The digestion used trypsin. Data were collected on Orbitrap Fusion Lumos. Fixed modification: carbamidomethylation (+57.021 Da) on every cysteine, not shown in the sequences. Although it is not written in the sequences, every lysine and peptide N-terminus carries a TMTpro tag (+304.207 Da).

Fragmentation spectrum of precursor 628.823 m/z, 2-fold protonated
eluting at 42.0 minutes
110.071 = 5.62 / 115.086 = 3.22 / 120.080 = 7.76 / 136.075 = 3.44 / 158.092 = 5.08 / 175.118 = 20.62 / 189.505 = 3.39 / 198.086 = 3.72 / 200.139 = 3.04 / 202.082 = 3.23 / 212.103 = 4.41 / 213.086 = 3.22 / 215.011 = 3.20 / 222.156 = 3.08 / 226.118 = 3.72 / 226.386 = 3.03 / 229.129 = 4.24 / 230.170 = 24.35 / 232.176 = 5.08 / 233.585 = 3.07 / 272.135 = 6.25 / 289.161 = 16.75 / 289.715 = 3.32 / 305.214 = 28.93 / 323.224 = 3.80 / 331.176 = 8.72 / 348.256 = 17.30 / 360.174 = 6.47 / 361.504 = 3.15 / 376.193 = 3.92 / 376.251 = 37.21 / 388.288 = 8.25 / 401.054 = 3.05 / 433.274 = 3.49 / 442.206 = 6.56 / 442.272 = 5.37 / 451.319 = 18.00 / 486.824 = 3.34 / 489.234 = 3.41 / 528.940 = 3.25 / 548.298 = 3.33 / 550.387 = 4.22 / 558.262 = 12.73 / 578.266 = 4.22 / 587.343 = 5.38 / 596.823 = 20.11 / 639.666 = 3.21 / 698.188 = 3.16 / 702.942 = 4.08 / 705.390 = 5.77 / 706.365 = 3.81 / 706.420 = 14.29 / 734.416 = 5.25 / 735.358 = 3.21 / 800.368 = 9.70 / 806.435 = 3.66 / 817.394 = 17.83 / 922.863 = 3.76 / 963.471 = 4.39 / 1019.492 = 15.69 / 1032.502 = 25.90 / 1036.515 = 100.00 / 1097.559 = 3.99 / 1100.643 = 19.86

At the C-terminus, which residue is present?
The residue is arginine (R).

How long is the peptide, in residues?
Number of residues: 9.

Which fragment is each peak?
y(1) at 175.118 | y(2) at 289.161 | y(3) at 376.193 | b(1) at 376.251 | b(4) at 587.343 | b(5) at 734.416 | y(1)-17 at 158.092 | y(2)-17 at 272.135 | y(8)-64 at 817.394 | a(1) at 348.256 | a(5) at 706.420 | prec-64(2+) at 596.823 | internal-PGG at 212.103 | immonium F at 120.080 | tag ion at 305.214

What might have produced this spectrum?
APGGFM(ox)SNR (prob. 99%)

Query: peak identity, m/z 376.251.
The signal at m/z 376.251 is annotated b(1): the first residue (A), charge 1+.

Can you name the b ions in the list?
b1, b4 and b5.

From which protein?
N-terminal kinase-like protein (Scyl1, Q9EQC5), residues 263 to 271.